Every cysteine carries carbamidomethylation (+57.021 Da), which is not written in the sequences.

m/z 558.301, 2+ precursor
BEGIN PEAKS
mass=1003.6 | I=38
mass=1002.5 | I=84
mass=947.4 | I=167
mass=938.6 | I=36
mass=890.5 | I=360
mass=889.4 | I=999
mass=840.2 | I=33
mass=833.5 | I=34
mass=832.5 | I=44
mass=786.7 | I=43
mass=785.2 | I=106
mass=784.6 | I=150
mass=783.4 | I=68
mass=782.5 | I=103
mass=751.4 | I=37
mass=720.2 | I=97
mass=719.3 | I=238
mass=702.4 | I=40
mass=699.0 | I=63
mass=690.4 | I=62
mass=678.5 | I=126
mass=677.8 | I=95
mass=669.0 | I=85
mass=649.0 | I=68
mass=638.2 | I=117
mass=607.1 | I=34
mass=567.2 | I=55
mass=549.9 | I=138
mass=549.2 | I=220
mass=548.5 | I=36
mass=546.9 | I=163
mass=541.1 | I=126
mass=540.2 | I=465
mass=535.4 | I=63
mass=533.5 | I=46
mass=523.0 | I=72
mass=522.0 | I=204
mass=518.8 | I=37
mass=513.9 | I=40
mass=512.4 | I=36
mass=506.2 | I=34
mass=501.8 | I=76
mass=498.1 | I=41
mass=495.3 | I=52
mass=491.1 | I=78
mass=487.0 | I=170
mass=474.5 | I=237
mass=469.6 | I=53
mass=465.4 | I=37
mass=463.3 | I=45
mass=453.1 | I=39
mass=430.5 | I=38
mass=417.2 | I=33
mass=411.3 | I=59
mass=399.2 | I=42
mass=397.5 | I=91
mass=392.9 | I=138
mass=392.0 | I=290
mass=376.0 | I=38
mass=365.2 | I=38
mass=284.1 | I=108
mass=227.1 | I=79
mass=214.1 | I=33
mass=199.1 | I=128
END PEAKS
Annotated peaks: 376.0 y(3) +DNK | 491.1 y(4) +D | 719.3 y(6) +DI | 832.5 y(7) +I | 889.4 y(8) +G | 1002.5 y(9) +I | 501.8 y(9) 2+ | 227.1 b(2) +II | 284.1 b(3) +G | 512.4 b(5) +ID | 199.1 a(2) | 549.2 p-H2O 2+ | 720.2 y(6) M+1 | 890.5 y(8) M+1 | 1003.6 y(9) M+1
Peptide: IIGIDIDDNK
Confidence in the match: 0.99
Other candidates: none
Mods: none; Molecular formula: C48H82N12O18; Cleavages seen: 7 of 9; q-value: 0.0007; Protein's organism: Ceratopteris richardii

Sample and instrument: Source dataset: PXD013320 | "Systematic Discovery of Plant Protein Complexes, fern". Derived from Ceratopteris richardii. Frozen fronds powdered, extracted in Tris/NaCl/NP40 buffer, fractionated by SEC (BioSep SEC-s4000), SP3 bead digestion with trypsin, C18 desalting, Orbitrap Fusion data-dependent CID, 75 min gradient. Recorded for this sample: run type: fraction series; material: frond extract; extract: native extract, size exclusion chromatography. Proteolysis: trypsin. MS used: Orbitrap Fusion. MS2 resolution: low (0.5 m/z tolerance).